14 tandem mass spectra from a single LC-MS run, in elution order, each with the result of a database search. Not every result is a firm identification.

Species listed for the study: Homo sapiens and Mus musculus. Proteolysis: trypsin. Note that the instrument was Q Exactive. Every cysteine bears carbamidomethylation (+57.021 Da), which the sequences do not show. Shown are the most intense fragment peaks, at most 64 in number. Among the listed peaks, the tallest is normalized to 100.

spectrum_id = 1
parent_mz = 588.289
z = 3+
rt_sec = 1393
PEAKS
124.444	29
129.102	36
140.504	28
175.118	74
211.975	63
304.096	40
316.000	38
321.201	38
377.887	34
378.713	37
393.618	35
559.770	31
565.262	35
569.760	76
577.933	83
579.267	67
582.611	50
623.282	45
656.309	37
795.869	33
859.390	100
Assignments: no assignments
Ranked matches: no peptide assigned
Measured neutral mass: 1761.845 Da

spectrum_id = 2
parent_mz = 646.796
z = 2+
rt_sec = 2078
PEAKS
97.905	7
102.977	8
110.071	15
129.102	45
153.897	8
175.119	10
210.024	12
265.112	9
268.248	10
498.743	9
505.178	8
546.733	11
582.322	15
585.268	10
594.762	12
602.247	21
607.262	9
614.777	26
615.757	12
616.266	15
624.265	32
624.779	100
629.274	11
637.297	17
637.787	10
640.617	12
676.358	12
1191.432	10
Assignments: no assignments
Ranked matches: no reliable match
Measured neutral mass: 1291.577 Da

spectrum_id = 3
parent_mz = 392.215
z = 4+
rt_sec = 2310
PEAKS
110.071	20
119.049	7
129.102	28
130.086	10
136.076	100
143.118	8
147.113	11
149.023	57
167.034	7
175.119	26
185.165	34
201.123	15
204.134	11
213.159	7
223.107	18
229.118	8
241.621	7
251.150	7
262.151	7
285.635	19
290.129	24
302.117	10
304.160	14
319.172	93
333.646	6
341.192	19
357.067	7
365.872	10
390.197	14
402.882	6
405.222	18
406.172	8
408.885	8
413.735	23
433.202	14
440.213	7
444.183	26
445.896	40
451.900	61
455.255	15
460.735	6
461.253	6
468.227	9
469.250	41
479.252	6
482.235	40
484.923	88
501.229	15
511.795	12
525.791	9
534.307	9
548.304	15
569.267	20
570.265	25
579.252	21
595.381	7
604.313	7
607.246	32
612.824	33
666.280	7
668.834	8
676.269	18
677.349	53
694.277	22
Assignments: {"484.923": "y11+++", "451.900": "y10+++", "677.349": "y10++", "185.165": "a2+", "612.824": "y9++", "175.119": "y1+", "570.265": "y4+", "110.071": "immonium H", "285.635": "y4++", "548.304": "y8++", "304.160": "y2+", "433.202": "y3+", "365.872": "y8+++", "408.885": "y9+++", "668.834": "y10-NH3++", "604.313": "y9-NH3++", "213.159": "b2+"}
Ranked matches:
1. IVEEQRKIHEER [0.99]
Monoisotopic mass: 1564.8322 Da; Backbone bonds with an ion: 8 of 11; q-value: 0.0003; Measured neutral mass: 1564.831 Da

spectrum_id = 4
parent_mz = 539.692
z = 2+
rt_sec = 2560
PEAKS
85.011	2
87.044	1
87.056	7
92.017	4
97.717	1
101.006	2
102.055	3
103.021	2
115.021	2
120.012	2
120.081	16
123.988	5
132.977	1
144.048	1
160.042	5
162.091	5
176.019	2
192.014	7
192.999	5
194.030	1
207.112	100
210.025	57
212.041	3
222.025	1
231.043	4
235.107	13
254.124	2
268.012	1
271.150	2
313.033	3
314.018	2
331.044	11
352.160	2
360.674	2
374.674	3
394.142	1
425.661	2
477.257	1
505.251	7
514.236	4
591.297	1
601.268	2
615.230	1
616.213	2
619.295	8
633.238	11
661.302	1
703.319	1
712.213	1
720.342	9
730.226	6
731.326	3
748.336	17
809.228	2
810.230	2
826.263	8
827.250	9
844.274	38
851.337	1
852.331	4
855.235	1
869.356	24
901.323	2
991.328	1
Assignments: no assignments
Ranked matches: no confident match
Measured neutral mass: 1077.369 Da

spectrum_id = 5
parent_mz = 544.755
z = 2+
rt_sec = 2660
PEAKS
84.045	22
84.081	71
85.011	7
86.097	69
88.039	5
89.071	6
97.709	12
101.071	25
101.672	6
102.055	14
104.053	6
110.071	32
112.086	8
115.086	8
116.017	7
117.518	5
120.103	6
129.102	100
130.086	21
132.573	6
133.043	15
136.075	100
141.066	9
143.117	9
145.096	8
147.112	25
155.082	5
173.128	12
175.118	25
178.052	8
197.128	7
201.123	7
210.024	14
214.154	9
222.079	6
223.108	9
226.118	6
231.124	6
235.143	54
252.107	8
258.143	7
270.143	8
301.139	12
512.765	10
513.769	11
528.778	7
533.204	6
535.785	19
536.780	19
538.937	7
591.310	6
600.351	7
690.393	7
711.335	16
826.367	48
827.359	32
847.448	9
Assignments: no assignments
Ranked matches: no peptide assigned
Measured neutral mass: 1087.495 Da

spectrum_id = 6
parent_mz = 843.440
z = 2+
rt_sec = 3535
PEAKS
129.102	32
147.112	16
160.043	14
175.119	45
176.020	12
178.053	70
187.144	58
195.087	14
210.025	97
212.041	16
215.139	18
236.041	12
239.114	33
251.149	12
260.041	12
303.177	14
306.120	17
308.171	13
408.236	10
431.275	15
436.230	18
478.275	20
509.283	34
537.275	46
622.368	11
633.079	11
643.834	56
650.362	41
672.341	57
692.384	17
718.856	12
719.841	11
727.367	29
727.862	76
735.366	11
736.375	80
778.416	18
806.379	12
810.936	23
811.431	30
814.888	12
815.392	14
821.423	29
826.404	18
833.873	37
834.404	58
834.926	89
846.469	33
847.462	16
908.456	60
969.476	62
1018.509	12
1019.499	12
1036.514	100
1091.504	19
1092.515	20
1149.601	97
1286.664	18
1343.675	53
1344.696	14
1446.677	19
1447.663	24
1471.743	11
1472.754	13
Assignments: {"1036.514": "y8+", "1149.601": "y9+", "834.926": "parent-NH3++", "736.375": "y12++", "727.862": "y12-NH3++", "908.456": "y7+", "187.144": "a2+", "672.341": "y11++", "643.834": "y10++", "1343.675": "y11+", "537.275": "b5+", "175.119": "y1+", "650.362": "b6+", "509.283": "a5+", "727.367": "y12-H2O++", "821.423": "y6+", "1092.515": "b10-NH3+ isotope", "1091.504": "b10-NH3+", "436.230": "IQGH internal", "1286.664": "y10+", "778.416": "b7+", "215.139": "b2+", "692.384": "y5+", "431.275": "y3+", "195.087": "GH internal", "303.177": "y2+", "308.171": "GHL internal", "1472.754": "y12+ isotope", "1019.499": "y8-NH3+", "1018.509": "y8-H2O+", "251.149": "HL internal", "622.368": "a6+", "1471.743": "y12+"}
Ranked matches:
1. TIQGHLQSENFKQR [0.99]
Monoisotopic mass: 1684.8645 Da; Backbone bonds with an ion: 11 of 13; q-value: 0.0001; Measured neutral mass: 1684.865 Da

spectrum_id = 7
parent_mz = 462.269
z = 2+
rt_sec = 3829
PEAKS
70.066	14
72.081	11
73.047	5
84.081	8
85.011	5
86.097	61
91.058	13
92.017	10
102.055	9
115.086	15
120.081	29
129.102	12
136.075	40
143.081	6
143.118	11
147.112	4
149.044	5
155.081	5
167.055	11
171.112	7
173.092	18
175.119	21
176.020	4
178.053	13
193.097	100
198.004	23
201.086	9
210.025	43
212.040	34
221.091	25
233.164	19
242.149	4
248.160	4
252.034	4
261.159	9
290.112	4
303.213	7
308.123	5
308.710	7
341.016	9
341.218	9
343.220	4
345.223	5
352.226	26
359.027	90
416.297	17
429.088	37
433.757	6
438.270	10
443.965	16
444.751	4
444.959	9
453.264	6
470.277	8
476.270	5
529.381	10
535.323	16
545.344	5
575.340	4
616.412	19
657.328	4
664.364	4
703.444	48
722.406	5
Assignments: {"193.097": "a2+", "86.097": "immonium L/I", "703.444": "y6+", "136.075": "immonium Y", "352.226": "y6++", "221.091": "b2+", "175.119": "y1+", "616.412": "y5+", "416.297": "y3+", "529.381": "y4+", "84.081": "immonium K-NH3", "308.710": "y5++", "303.213": "y2+", "453.264": "parent-H2O++", "433.757": "y7++", "308.123": "b3+", "343.220": "y6-H2O++", "290.112": "b3-H2O+"}
Ranked matches:
1. GYSSLLKR [0.99]
Monoisotopic mass: 922.5236 Da; Backbone bonds with an ion: 7 of 7; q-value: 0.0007; Protein match: Probable ATP-dependent RNA helicase DDX5 (DDX5, P17844); Measured neutral mass: 922.523 Da

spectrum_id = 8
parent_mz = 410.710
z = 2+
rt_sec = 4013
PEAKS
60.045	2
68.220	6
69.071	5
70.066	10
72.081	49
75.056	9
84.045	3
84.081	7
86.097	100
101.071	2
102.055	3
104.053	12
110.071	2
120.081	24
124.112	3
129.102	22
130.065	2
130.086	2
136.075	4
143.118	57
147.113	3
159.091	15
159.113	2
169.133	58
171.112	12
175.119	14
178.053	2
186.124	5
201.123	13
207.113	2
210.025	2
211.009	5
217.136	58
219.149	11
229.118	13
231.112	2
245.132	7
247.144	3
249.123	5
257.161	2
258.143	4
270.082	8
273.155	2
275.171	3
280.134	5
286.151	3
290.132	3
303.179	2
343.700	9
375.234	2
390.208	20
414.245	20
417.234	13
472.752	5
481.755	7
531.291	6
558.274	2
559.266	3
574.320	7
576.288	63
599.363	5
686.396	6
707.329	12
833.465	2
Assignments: no assignments
Ranked matches: no confident match
Measured neutral mass: 819.405 Da

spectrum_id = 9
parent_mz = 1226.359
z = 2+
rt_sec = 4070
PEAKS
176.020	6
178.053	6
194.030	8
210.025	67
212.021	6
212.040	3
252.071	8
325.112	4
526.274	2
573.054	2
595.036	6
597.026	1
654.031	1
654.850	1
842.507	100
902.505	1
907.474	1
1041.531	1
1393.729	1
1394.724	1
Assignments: no assignments
Ranked matches: not identified
Measured neutral mass: 2450.703 Da

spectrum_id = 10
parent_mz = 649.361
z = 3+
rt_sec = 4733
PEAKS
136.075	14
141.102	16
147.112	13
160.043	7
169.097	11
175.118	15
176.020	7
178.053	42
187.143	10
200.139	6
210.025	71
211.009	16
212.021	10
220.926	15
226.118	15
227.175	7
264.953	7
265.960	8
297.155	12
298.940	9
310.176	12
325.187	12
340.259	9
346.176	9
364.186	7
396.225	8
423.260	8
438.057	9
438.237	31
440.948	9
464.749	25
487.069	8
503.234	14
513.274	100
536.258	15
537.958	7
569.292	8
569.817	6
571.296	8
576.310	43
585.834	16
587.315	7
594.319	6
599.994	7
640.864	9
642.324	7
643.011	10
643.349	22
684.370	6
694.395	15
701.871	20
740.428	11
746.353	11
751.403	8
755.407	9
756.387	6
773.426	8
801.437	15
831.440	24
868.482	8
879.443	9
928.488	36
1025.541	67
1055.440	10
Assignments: no assignments
Ranked matches: none found
Measured neutral mass: 1945.061 Da

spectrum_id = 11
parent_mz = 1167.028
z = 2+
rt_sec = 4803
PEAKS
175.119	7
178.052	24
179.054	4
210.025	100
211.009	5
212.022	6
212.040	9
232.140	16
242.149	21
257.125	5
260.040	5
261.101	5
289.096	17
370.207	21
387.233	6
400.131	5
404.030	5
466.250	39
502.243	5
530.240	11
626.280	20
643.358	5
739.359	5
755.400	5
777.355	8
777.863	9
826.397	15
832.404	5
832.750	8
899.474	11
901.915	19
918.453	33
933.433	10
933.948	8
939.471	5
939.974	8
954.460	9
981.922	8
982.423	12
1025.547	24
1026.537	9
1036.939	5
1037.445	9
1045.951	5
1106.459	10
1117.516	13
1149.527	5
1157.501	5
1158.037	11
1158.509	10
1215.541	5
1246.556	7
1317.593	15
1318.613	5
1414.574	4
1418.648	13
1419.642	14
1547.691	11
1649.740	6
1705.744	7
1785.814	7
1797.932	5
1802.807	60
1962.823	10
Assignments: no assignments
Ranked matches: not identified
Measured neutral mass: 2332.041 Da
A peptide near this m/z would explain some peaks: IQQCPGTETAEYQSLCPHGR (2+), giving y1+ 175.119, y2+ 232.140, b2+ 242.149, b3+ 370.207, y4+ 466.250, b4+ 530.240, y5+ 626.280, y7+ 826.397, y8+ 954.460, y9+ 1117.516, y10+ 1246.556, y11+ 1317.593, y12+ 1418.648, y13+ 1547.691, y16+ 1802.807

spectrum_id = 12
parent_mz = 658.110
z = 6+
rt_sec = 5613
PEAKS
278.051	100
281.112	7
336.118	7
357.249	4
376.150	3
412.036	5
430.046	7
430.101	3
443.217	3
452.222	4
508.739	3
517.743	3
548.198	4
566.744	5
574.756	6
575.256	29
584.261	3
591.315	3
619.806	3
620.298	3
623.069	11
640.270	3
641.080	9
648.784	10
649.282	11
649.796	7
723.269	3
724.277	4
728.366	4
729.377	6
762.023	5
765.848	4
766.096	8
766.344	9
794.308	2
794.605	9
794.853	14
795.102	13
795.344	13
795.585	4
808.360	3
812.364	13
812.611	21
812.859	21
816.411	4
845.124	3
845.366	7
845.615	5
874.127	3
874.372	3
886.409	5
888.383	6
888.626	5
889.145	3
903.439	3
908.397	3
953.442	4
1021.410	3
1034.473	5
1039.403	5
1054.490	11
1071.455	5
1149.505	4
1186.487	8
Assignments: no assignments
Ranked matches: unidentified
Measured neutral mass: 3942.616 Da

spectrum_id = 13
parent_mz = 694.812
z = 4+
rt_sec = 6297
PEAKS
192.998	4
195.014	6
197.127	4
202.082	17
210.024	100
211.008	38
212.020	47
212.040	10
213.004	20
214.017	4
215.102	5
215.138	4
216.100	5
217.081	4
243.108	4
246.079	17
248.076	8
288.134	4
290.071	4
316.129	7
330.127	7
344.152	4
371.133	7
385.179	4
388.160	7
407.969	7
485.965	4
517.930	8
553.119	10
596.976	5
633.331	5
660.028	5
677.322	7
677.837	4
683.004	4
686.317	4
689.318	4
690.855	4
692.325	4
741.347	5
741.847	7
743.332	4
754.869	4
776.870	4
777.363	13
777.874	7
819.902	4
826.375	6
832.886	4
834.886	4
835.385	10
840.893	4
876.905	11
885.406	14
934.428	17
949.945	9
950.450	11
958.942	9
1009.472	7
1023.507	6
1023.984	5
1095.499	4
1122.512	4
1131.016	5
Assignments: no assignments
Ranked matches: unassigned
Measured neutral mass: 2775.219 Da

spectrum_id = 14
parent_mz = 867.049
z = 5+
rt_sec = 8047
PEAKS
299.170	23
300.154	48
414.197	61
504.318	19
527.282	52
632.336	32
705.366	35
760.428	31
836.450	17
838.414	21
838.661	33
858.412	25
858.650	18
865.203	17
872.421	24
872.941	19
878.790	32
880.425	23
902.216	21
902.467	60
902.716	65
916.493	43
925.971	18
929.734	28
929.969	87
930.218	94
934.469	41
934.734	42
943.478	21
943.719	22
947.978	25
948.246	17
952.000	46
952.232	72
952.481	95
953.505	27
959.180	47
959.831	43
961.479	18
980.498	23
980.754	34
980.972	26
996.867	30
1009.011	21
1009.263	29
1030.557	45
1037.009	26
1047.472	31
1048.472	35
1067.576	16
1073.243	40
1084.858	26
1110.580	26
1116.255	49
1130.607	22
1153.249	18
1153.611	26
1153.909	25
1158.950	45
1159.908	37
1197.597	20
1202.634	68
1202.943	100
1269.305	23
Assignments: {"952.481": "y16-NH3++", "1202.634": "y30+++", "414.197": "b4+", "527.282": "b5+", "1116.255": "y28+++", "300.154": "b3+", "959.180": "y24+++", "952.000": "y16-H2O++", "1158.950": "y29+++", "1030.557": "y26+++", "916.493": "y23+++", "1073.243": "y27+++", "878.790": "y22+++", "632.336": "y5+", "760.428": "y6+", "996.867": "y25+++", "299.170": "ALN internal", "1130.607": "y9+", "1197.597": "b21-NH3++"}
Ranked matches:
1. DALNLAQMQEQTLQLEQQSKLKEYEAAVEQLKSEQIR [0.90]
Monoisotopic mass: 4330.2115 Da; Backbone bonds with an ion: 15 of 36; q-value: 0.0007; Protein match: ATPase family AAA domain-containing protein 3A (ATAD3A, Q9NVI7); Measured neutral mass: 4330.209 Da